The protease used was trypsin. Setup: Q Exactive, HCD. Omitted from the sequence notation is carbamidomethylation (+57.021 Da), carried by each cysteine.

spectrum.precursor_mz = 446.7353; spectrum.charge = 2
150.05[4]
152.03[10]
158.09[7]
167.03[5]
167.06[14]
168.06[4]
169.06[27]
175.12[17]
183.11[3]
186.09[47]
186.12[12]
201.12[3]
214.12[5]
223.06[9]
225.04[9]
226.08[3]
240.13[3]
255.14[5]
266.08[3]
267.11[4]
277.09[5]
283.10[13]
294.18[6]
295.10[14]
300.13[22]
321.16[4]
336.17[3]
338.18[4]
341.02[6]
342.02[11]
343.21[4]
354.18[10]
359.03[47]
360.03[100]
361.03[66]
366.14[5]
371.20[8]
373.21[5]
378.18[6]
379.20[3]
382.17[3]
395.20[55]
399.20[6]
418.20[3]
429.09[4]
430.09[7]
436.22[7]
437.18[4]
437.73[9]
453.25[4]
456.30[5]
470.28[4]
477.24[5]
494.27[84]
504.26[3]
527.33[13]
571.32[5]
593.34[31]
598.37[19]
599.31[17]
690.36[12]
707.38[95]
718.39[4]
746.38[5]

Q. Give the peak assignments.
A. 707.38 is y6, 494.27 is y4, 395.20 is y3, 186.09 is b2, 593.34 is y5, 169.06 is b2-NH3, 300.13 is b3, 175.12 is y1, 283.10 is b3-NH3, 186.12 is internal NV-CO, 690.36 is y6-NH3, 437.73 is precursor-H2O++, 371.20 is a4, 158.09 is a2, 378.18 is y3-NH3, 399.20 is b4, 477.24 is y4-NH3, 214.12 is internal NV, 321.16 is y2-NH3, 338.18 is y2, 382.17 is b4-NH3

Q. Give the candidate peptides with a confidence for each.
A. GQNVVGYR (confidence 99%)